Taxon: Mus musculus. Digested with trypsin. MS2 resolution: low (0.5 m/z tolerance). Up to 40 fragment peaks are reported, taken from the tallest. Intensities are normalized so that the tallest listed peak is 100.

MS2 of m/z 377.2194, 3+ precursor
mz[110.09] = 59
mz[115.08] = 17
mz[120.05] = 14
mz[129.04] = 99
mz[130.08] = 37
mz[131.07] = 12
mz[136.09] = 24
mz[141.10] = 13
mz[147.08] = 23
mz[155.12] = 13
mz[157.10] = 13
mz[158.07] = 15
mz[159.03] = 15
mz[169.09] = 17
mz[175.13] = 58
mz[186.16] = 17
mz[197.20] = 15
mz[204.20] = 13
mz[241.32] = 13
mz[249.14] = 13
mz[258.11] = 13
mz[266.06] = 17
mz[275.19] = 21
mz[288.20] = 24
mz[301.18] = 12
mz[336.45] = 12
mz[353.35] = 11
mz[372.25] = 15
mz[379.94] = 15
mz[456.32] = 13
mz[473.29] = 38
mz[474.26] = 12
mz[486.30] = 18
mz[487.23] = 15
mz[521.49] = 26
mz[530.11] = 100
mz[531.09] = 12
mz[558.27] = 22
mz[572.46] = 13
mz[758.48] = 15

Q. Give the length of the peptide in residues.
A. Number of residues: 11.

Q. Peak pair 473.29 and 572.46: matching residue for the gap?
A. The observed gap, 99.17, agrees with the residue mass of valine (V), 99.07.

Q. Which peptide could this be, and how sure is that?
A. ASGRGEVGKLR
Chance of being right: 0.99
Next best: n/a

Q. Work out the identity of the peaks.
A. b2-H2O = 141.10; y1-H2O = 157.10; y1-NH3 = 158.07; b2 = 159.03; y1 = 175.13; y2 = 288.20; b4 = 372.25; y7²⁺ = 379.94; y4-NH3 = 456.32; y4 = 473.29; y4 isotope = 474.26; y9²⁺ = 486.30; y10²⁺ = 530.11; b6 = 558.27; y5 = 572.46; y7 = 758.48

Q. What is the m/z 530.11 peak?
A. m/z 530.11 corresponds to y10²⁺, i.e. the last 10 residues (SGRGEVGKLR), charge 2+.